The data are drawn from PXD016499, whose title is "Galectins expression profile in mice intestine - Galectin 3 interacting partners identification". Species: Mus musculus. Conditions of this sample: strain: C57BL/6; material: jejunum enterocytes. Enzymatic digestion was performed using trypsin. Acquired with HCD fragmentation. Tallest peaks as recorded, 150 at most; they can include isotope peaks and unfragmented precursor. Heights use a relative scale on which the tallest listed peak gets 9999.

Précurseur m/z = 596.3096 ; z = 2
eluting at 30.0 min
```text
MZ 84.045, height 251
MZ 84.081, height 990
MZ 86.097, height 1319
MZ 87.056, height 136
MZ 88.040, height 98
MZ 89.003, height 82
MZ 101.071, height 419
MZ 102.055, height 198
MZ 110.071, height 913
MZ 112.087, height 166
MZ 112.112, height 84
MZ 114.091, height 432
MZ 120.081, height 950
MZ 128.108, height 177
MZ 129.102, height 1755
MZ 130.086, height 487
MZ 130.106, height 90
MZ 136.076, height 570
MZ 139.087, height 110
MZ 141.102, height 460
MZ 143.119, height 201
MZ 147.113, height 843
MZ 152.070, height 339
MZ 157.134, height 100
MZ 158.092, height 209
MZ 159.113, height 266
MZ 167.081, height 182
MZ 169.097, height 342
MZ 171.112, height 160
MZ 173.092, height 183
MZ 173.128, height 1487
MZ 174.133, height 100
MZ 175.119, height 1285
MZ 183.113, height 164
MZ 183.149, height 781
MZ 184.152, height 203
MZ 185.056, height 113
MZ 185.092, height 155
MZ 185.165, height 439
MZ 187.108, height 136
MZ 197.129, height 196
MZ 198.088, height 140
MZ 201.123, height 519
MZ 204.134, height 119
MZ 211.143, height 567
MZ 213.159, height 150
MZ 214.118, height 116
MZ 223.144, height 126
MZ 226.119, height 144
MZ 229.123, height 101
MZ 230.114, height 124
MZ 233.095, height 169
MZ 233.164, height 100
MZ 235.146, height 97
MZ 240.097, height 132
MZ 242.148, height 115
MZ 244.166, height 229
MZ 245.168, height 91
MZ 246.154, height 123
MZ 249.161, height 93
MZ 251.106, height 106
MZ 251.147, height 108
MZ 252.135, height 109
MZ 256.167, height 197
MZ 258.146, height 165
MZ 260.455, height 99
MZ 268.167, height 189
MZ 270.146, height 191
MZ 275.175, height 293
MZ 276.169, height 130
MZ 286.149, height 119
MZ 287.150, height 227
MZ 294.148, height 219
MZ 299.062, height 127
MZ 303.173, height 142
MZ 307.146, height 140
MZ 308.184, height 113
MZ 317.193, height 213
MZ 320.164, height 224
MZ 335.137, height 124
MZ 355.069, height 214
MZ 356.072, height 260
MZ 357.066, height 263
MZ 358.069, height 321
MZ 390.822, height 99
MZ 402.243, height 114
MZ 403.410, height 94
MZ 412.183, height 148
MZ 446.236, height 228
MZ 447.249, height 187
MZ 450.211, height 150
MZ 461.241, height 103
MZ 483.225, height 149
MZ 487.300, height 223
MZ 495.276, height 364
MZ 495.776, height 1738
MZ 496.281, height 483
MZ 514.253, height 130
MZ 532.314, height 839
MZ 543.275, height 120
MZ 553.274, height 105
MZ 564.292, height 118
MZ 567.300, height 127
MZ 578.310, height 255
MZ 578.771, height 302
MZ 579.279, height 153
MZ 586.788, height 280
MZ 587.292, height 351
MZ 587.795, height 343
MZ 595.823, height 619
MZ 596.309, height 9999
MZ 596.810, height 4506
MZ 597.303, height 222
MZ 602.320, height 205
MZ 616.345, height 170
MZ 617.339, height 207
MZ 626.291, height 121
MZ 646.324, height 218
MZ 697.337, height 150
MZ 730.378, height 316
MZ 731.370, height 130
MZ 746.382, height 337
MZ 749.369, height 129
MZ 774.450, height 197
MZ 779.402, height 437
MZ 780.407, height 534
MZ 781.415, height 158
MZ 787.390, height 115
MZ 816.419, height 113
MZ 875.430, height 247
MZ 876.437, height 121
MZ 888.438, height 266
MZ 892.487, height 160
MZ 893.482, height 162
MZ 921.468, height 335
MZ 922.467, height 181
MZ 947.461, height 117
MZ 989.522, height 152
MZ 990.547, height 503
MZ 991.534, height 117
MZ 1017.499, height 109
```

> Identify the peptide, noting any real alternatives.
1) FRELAEEAAR, probability 99%

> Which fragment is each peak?
596.309: p++; 596.810: p++ isotope; 86.097: Imm-L/I; 175.119: y1+; 120.081: Imm-F; 746.382: b6+; 888.438: y8+; 84.045: Imm-E-H2O; 875.430: b7+; 446.236: y4+; 287.150: b2-NH3+; 646.324: y6+; 317.193: y3+; 158.092: y1-NH3+; 617.339: b5+; 102.055: Imm-E; 112.087: Imm-R-NH3; 514.253: y9-NH3++; 246.154: y2+; 876.437: b7+ isotope; 1017.499: b9+
Likely interfering peptide: TVPLYESPRK (2+), giving 147.113: y1+; 201.123: b2+; 487.300: y4+; 616.345: y5+; 779.402: y6+; 892.487: y7+